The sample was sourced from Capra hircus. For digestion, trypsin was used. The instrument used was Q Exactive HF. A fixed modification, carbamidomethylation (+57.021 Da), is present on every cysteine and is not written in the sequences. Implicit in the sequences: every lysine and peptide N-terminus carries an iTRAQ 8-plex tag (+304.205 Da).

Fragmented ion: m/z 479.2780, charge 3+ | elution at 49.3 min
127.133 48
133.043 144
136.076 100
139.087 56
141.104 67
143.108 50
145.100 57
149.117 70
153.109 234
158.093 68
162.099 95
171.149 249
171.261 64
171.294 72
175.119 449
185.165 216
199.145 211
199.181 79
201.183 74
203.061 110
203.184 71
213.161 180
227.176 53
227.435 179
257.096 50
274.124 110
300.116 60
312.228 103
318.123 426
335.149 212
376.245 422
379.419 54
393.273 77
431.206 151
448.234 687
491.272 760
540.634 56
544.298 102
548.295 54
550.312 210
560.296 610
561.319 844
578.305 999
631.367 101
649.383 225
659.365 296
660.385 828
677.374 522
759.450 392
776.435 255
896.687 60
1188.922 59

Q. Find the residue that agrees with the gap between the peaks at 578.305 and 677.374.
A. Delta = 99.069; match: valine (V) (residue mass 99.068).

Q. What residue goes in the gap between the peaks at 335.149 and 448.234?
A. The residue mass of leucine or isoleucine (L/I) is 113.084, which matches the gap of 113.085.

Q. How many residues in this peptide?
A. The peptide has 10 residues.

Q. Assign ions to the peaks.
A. 175.119 -> y1, 335.149 -> y2, 448.234 -> y3, 561.319 -> y4, 660.385 -> y5, 759.450 -> y6, 376.245 -> b1, 491.272 -> b2, 578.305 -> b3, 677.374 -> b4, 776.435 -> b5, 158.093 -> y1-NH3, 318.123 -> y2-NH3, 431.206 -> y3-NH3, 544.298 -> y4-NH3, 560.296 -> b3-H2O, 659.365 -> b4-H2O, 550.312 -> a3, 649.383 -> a4, 171.149 -> int. VV-CO, 185.165 -> int. VL-CO, 199.145 -> int. VV, 199.181 -> int. LL-CO, 213.161 -> int. VL, 227.176 -> int. LL, 312.228 -> int. VVL, 133.043 -> imm(C(cam))

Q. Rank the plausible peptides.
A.
#1 ADSVVVLLCR - 99%

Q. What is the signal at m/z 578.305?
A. The identity of the m/z 578.305 peak is b3: the first 3 residues (ADS), charge 1+.

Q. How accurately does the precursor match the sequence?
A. The calculated m/z is 479.2797, so the error is -3.5 ppm.

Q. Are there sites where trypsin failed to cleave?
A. Missed cleavages: none.

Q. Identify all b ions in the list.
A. b1, b2, b3, b4 and b5.